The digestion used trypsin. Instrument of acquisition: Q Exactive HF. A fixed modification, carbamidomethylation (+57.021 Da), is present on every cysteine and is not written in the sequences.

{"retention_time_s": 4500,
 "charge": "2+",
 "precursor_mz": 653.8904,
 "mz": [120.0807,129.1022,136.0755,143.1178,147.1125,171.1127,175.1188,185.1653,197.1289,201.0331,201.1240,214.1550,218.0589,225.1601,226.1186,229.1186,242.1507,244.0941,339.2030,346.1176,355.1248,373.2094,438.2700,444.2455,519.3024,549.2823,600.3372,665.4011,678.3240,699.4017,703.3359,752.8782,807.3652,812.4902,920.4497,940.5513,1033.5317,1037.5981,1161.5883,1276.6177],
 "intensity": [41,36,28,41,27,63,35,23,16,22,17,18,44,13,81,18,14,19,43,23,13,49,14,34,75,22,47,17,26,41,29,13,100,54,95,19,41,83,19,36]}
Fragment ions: 147.1125 is y1 +K | 373.2094 is y3 +PE | 444.2455 is y4 +A | 600.3372 is y6 +GV | 699.4017 is y7 +V | 812.4902 is y8 +L | 940.5513 is y9 +Q | 1037.5981 is y10 +P | 519.3024 is y10^2 | 171.1127 is b2 +GL | 129.1022 is y1-H2O | 143.1178 is a2 | 339.2030 is PQL internal | 438.2700 is LVPQ internal
Leading candidate: GLVPQLVGVAPEK [99%]
Modifications: none | Monoisotopic mass: 1305.7656 Da | Precursor mass error: +0.5 ppm | Bond coverage: 9 of 12 | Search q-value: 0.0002 | Measured neutral mass: 1305.766 Da | Residues the ladder does not order: G1-L2, G8-V9, P11-E12